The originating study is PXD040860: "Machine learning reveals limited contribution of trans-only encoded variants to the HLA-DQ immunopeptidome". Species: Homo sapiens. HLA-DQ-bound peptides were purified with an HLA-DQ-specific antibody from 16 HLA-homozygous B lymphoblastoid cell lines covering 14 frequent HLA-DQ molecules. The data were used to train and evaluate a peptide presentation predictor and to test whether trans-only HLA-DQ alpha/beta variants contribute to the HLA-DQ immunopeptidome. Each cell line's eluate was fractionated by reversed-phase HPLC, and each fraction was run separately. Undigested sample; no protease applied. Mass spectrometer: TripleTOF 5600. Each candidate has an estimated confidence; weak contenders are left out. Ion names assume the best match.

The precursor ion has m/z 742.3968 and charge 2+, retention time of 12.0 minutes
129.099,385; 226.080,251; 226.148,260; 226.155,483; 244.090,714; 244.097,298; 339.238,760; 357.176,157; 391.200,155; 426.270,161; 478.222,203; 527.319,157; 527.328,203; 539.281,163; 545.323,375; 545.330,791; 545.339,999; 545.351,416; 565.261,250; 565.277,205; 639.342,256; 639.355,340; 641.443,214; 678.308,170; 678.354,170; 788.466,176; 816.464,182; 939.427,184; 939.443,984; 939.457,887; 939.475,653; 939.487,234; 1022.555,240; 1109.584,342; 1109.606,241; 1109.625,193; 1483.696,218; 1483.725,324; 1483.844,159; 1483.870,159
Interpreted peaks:
ion	m/z
y5	545.33
y9	1022.56
y10	1109.58
b9	939.44
b12++	639.34
y5-H2O	527.32
b3-H2O	244.09
b4-H2O	357.18
b7-H2O	678.31
internal PKI	339.24
internal FKD	391.20
internal PKIS	426.27
Top hit: SSSISSFKDPKIST
Confidence: 90%
PTMs: none | Formula: C64H106N16O24 | Calculated mass: 1482.7566 Da | Error: +15.1 ppm | Intensity explained: 36% | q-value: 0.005 | Protein: Plastin-2 (LCP1, P13796) | Order taken from the database: S1-I4, S6-D9, P10-I12, S13-T14